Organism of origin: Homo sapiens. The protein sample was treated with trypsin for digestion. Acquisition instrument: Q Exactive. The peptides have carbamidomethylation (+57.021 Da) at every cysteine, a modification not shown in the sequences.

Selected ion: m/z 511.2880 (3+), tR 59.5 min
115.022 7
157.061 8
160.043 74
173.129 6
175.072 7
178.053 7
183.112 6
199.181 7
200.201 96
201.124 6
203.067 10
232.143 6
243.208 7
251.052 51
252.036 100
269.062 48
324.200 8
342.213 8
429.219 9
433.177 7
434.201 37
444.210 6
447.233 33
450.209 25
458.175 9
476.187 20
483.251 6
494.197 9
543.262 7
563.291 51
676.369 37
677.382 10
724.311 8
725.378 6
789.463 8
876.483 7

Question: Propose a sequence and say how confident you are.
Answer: SDLGAVISLLLW[+31.9898]GR [0.90]

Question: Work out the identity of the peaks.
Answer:
175.072 → a2
203.067 → b2
232.143 → y2
433.177 → y3-NH3
444.210 → b5
450.209 → y3
563.291 → y4
676.369 → y5
725.378 → b8-H2O
789.463 → y6
876.483 → y7

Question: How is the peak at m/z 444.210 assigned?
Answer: The annotation at m/z 444.210 is b5, which stands for the first 5 residues (SDLGA), charge 1+.